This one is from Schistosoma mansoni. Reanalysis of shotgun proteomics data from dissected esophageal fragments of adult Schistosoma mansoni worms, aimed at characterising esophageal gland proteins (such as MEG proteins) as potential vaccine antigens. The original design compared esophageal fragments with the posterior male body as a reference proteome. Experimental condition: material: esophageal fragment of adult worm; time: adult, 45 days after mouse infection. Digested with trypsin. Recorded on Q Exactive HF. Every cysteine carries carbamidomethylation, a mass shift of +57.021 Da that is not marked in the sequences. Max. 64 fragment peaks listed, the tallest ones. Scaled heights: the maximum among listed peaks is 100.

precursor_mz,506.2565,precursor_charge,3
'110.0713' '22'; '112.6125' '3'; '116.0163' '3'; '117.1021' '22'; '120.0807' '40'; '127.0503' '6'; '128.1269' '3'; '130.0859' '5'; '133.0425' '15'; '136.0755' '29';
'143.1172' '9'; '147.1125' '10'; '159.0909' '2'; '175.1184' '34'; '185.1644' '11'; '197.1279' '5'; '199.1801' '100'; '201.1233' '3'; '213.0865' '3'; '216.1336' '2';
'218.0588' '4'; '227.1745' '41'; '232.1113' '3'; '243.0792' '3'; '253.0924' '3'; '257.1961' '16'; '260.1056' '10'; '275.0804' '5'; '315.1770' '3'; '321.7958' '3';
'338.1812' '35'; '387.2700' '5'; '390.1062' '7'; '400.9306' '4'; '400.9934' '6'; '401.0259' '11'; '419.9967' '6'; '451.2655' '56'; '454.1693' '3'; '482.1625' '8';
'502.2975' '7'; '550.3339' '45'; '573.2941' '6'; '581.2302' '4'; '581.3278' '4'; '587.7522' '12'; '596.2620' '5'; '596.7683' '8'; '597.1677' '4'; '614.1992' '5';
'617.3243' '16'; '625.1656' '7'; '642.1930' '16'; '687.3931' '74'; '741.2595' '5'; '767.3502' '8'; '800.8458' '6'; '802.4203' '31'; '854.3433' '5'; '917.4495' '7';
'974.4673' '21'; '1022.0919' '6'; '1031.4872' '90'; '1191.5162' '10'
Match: LLVCGGDDHVIYR, probability 99%
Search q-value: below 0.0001
Observed mass: 1515.748 Da
Residues the ladder does not order: none
Peaks accounted for:
'110.0713' '22' (imm. H); '112.6125' '3' (unknown); '116.0163' '3' (unknown); '117.1021' '22' (unknown); '120.0807' '40' (unknown); '127.0503' '6' (unknown); '128.1269' '3' (unknown); '130.0859' '5' (unknown); '133.0425' '15' (imm. C(cam)); '136.0755' '29' (imm. Y);
'143.1172' '9' (unknown); '147.1125' '10' (unknown); '159.0909' '2' (unknown); '175.1184' '34' (y1); '185.1644' '11' (unknown); '197.1279' '5' (unknown); '199.1801' '100' (a2); '201.1233' '3' (unknown); '213.0865' '3' (unknown); '216.1336' '2' (unknown);
'218.0588' '4' (internal CG); '227.1745' '41' (b2); '232.1113' '3' (internal VC-CO); '243.0792' '3' (unknown); '253.0924' '3' (internal DH); '257.1961' '16' (unknown); '260.1056' '10' (internal VC); '275.0804' '5' (internal CGG); '315.1770' '3' (unknown); '321.7958' '3' (unknown);
'338.1812' '35' (y2); '387.2700' '5' (unknown); '390.1062' '7' (internal CGGD); '400.9306' '4' (unknown); '400.9934' '6' (unknown); '401.0259' '11' (unknown); '419.9967' '6' (unknown); '451.2655' '56' (y3); '454.1693' '3' (unknown); '482.1625' '8' (unknown);
'502.2975' '7' (unknown); '550.3339' '45' (y4); '573.2941' '6' (unknown); '581.2302' '4' (unknown); '581.3278' '4' (unknown); '587.7522' '12' (y10-NH3++); '596.2620' '5' (y10++); '596.7683' '8' (unknown); '597.1677' '4' (unknown); '614.1992' '5' (unknown);
'617.3243' '16' (unknown); '625.1656' '7' (unknown); '642.1930' '16' (unknown); '687.3931' '74' (y5); '741.2595' '5' (unknown); '767.3502' '8' (unknown); '800.8458' '6' (unknown); '802.4203' '31' (y6); '854.3433' '5' (unknown); '917.4495' '7' (y7);
'974.4673' '21' (y8); '1022.0919' '6' (unknown); '1031.4872' '90' (y9); '1191.5162' '10' (y10)